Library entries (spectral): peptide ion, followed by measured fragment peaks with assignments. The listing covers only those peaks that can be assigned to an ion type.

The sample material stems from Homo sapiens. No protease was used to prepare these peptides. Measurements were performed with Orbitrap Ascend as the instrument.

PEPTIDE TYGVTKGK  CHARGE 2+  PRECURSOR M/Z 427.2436
ion 589.367: 999 (y6)
ion 237.123: 879 (a2)
ion 129.102: 289 (y1-H2O)
ion 136.076: 137 (imm. Y)
ion 230.150: 126 (internal-TK)
ion 433.277: 106 (y4)
ion 376.718: 79 (y7++)
ion 532.345: 60 (y5)
ion 130.086: 57 (y1-NH3)
ion 204.135: 52 (y2)
ion 332.230: 51 (y3)
ion 265.118: 50 (b2)
ion 147.113: 50 (y1)
ion 752.429: 49 (y7)
ion 322.140: 40 (b3)
ion 571.355: 32 (y6-H2O)
Probability: 99%

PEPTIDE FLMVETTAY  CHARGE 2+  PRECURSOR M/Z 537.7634
ion 182.081: 999 (y1)
ion 120.081: 750 (imm. F)
ion 136.076: 695 (imm. Y)
ion 233.165: 448 (a2)
ion 253.119: 317 (y2)
ion 261.160: 244 (b2)
ion 620.309: 71 (b5)
ion 703.352: 71 (b6-H2O)
ion 360.157: 69 (internal-MVE)
ion 491.268: 68 (b4)
ion 437.204: 61 (y4-H2O)
Probability: 99%